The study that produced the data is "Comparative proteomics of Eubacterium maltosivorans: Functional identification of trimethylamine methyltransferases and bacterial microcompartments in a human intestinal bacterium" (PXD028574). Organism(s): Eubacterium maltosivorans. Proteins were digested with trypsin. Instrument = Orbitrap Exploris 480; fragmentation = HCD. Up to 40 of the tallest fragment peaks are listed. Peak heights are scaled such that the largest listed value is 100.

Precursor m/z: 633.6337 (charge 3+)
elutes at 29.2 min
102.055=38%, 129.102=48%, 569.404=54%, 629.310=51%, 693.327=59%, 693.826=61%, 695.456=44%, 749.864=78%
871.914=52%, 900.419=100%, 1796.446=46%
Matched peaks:
  102.055 imm. E
  129.102 a(2)
  693.327 y(11)(2+)
  693.826 y(11)(2+) 13C
  749.864 y(12)(2+)
  871.914 y(14)(2+)
  900.419 y(15)(2+)
Peptide matches:
- VGDEIEAFVYRDSQDR | 90%
PTMs: none
Calculated monoisotopic mass: 1897.8806 Da
Precursor error: -0.7 ppm
Protein match: RNA-binding protein (CPZ25_006625, A0A4P9C8Q0)
Protein positions: 48-63
Measured neutral mass: 1897.879 Da
Order taken from the database: D3-E4, E6-R16